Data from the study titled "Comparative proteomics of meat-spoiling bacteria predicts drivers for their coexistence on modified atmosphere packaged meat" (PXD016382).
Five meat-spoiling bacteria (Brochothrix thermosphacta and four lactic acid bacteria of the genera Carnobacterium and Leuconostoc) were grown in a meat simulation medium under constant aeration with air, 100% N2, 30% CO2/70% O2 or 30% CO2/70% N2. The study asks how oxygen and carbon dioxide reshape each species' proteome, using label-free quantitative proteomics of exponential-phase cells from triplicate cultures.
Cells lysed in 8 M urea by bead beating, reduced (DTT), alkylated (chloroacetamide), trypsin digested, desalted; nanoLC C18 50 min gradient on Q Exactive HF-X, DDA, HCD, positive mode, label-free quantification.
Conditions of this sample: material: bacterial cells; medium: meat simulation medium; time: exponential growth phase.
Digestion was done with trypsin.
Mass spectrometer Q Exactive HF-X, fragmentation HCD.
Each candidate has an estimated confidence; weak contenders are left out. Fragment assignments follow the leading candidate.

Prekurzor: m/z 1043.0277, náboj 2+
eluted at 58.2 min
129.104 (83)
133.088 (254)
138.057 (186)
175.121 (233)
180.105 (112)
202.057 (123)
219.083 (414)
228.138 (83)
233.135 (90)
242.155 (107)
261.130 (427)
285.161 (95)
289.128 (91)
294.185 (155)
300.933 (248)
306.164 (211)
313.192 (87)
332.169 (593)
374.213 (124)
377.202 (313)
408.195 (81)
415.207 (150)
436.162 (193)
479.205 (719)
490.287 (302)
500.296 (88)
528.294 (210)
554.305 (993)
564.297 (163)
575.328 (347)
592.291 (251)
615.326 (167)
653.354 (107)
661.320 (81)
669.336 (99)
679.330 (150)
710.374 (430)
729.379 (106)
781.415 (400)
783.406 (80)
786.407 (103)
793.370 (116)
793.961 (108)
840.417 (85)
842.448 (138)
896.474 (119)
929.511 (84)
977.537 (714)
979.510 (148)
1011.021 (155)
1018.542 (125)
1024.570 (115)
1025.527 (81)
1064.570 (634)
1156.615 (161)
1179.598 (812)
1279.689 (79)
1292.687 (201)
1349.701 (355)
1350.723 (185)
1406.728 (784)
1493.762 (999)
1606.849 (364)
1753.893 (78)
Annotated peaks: 175.121 -> y1, 219.083 -> b2, 228.138 -> int GGI, 233.135 -> int M[Oxidation]L-CO, 261.130 -> int M[Oxidation]L, 306.164 -> y2, 332.169 -> b3, 374.213 -> int LM[Oxidation]L, 377.202 -> y3, 415.207 -> b4-CH4SO, 479.205 -> b4, 490.287 -> y4, 528.294 -> b5-CH4SO, 564.297 -> a5, 592.291 -> b5, 615.326 -> b6-CH4SO, 653.354 -> y5, 661.320 -> b6-H2O, 679.330 -> b6, 710.374 -> y6, 781.415 -> y7, 793.370 -> b8, 977.537 -> y9, 1011.021 -> p-CH4SO(2+), 1064.570 -> y10, 1179.598 -> y11, 1292.687 -> y12, 1349.701 -> y13, 1406.728 -> y14, 1493.762 -> y15, 1606.849 -> y16, 1753.893 -> y17
Peptide: AM[Oxidation]LM[Oxidation]LSGGIDSPVAGYLAMR
How sure: 99%
Modifications: oxidation on M2 and oxidation on M4; Calculated monoisotopic mass: 2084.0105 Da; Bonds covered: 17 of 19; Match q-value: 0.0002